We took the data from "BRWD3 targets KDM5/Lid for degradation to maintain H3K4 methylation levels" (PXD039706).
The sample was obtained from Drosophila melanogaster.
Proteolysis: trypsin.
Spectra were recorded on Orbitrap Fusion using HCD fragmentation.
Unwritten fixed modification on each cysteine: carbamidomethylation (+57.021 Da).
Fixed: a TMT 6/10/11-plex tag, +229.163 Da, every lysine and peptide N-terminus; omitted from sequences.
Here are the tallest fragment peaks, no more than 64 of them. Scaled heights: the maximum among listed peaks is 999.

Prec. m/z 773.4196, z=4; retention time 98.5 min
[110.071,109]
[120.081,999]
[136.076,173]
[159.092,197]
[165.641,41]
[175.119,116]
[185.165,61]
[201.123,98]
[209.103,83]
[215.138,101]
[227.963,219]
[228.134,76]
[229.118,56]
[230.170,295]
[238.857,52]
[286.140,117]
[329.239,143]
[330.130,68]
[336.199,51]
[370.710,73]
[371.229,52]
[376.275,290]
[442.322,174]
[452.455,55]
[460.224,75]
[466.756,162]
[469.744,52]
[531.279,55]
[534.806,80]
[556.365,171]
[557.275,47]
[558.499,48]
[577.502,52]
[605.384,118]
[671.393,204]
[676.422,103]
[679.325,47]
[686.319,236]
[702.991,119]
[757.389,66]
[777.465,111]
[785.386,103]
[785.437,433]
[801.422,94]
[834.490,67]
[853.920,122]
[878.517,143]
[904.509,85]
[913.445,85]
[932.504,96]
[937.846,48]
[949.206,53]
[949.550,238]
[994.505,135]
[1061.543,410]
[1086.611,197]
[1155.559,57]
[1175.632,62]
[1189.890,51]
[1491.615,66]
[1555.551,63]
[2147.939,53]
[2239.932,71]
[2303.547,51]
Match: VINDNFEIVEGLMTTVHATTATQK
Conf.: 99%
Chemical formula: C130[13C]8H226N32[15N]2O43S
Calculated mass: 3089.6473 Da
Matched intensity: 59%
Cleavages seen: 14 of 23
Stretches of unproven order: I8-V16, T22-Q23
Annotated peaks:
- 110.071: H immonium
- 120.081: F immonium
- 201.123: internal TV
- 209.103: internal HA
- 228.134: internal IN
- 229.118: internal VE
- 230.170: whole tag
- 286.140: internal VEG
- 329.239: b1
- 376.275: y1
- 442.322: b2
- 534.806: y8-18(2+)
- 556.365: b3
- 605.384: y3
- 671.393: b4
- 676.422: y4
- 777.465: y5
- 785.437: b5
- 878.517: y6
- 904.509: a6
- 932.504: b6
- 949.550: y7
- 1061.543: b7
- 1086.611: y8